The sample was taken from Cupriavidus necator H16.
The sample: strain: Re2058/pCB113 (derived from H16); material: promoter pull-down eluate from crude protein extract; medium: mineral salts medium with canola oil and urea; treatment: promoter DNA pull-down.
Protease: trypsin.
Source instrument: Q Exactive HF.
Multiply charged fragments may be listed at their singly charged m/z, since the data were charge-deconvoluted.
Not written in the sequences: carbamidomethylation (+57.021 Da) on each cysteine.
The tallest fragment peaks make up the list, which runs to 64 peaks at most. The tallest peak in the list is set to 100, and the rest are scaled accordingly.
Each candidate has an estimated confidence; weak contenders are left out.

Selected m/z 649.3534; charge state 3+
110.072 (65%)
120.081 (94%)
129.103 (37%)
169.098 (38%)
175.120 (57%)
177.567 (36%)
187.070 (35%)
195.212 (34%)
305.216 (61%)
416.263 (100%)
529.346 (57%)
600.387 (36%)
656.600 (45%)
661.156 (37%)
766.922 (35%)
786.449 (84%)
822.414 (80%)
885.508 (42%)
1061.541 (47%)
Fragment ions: H immonium 110.072; PA internal 169.098; y1 175.120; DA internal 187.070; y4 416.263; y5 529.346; y6 600.387; y8 786.449; b8 822.414; b11 1061.541
What it could be: {"IALHGQSDPAAVDAALGALR": 0.90}
Chemical formula: C84H140N26O27
Explained intensity: 59%
Bonds covered: 7 of 19
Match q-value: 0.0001
Observed mass: 1945.038 Da
Stretches of unproven order: I1-D8, P9-A11, D13-A14, G17-L19